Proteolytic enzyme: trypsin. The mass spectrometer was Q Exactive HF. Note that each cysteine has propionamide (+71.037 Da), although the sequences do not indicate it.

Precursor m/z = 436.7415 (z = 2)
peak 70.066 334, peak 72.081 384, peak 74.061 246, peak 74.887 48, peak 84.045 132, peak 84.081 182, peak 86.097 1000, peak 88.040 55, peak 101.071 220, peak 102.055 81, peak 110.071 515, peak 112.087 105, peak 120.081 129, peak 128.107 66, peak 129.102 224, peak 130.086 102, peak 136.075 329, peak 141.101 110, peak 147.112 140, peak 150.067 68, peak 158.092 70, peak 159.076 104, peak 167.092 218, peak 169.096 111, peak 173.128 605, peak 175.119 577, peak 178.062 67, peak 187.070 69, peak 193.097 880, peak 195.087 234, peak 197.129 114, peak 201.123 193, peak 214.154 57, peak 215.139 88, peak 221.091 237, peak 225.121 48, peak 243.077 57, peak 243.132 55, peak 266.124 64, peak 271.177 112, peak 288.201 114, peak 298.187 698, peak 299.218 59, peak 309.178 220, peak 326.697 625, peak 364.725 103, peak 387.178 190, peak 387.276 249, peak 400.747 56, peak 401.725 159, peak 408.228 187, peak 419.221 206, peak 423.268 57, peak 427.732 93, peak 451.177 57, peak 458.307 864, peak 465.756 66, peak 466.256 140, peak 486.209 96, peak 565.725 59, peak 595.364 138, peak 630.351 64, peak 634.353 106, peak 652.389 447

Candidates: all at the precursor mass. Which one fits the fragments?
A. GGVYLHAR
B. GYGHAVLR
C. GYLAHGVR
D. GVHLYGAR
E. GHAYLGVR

B - GYGHAVLR.

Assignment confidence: confident
Ions assigned: {"175.119": "y1+", "288.201": "y2+", "387.276": "y3+", "458.307": "y4+", "595.364": "y5+", "298.187": "y5++", "652.389": "y6+", "326.697": "y6++", "408.228": "y7++", "221.091": "b2+", "486.209": "b5+", "158.092": "y1-NH3+", "271.177": "y2-NH3+", "193.097": "a2+", "427.732": "precursor-H2O++", "167.092": "internal-GH-CO", "195.087": "internal-GH", "266.124": "internal-GHA", "72.081": "imm V", "86.097": "imm L/I", "110.071": "imm H", "112.087": "imm R-NH3", "136.075": "imm Y"}